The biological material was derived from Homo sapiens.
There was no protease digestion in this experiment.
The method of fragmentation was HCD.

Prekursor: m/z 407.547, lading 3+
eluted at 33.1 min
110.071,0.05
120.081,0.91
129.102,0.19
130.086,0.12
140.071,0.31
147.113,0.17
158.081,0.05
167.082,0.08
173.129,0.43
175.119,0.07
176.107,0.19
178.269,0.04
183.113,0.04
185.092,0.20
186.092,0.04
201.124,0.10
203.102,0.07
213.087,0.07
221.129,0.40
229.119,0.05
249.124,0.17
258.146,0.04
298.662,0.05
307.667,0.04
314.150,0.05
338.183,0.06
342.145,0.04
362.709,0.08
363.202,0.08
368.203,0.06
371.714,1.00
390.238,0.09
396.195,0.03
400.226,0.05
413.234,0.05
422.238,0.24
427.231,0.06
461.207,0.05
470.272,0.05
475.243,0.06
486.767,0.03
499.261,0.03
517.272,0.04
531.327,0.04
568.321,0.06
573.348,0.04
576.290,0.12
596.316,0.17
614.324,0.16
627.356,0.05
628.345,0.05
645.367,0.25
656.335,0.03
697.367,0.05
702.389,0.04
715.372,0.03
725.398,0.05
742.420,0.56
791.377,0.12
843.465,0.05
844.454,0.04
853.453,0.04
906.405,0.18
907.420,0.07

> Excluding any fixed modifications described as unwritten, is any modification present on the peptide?
Nope.

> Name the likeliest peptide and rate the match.
ETFTPNRVEK 0.99

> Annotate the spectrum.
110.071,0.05 none
120.081,0.91 Imm-F
129.102,0.19 y1-H2O
130.086,0.12 y1-NH3
140.071,0.31 none
147.113,0.17 y1
158.081,0.05 none
167.082,0.08 none
173.129,0.43 none
175.119,0.07 none
176.107,0.19 none
178.269,0.04 none
183.113,0.04 none
185.092,0.20 none
186.092,0.04 none
201.124,0.10 none
203.102,0.07 a2
213.087,0.07 b2-H2O
221.129,0.40 int. TF-CO
229.119,0.05 int. VE
249.124,0.17 int. TF
258.146,0.04 y2-H2O
298.662,0.05 none
307.667,0.04 none
314.150,0.05 none
338.183,0.06 none
342.145,0.04 none
362.709,0.08 y6-H2O²⁺
363.202,0.08 y6-NH3²⁺
368.203,0.06 int. PNR
371.714,1.00 y6²⁺
390.238,0.09 none
396.195,0.03 none
400.226,0.05 none
413.234,0.05 y7-H2O²⁺
422.238,0.24 y7²⁺
427.231,0.06 none
461.207,0.05 b4-H2O
470.272,0.05 none
475.243,0.06 none
486.767,0.03 y8-H2O²⁺
499.261,0.03 int. NRVE
517.272,0.04 none
531.327,0.04 y4
568.321,0.06 none
573.348,0.04 none
576.290,0.12 none
596.316,0.17 int. PNRVE
614.324,0.16 none
627.356,0.05 y5-H2O
628.345,0.05 y5-NH3
645.367,0.25 y5
656.335,0.03 none
697.367,0.05 none
702.389,0.04 none
715.372,0.03 none
725.398,0.05 y6-NH3
742.420,0.56 y6
791.377,0.12 none
843.465,0.05 y7
844.454,0.04 none
853.453,0.04 none
906.405,0.18 none
907.420,0.07 none
Further peaks fit a co-eluting peptide: TVIDSQTHYR (3+, m/z 407.21): y1 175.119, b2 201.124, y2 338.183, y3 475.243, y4 576.290, y6 791.377, y7 906.405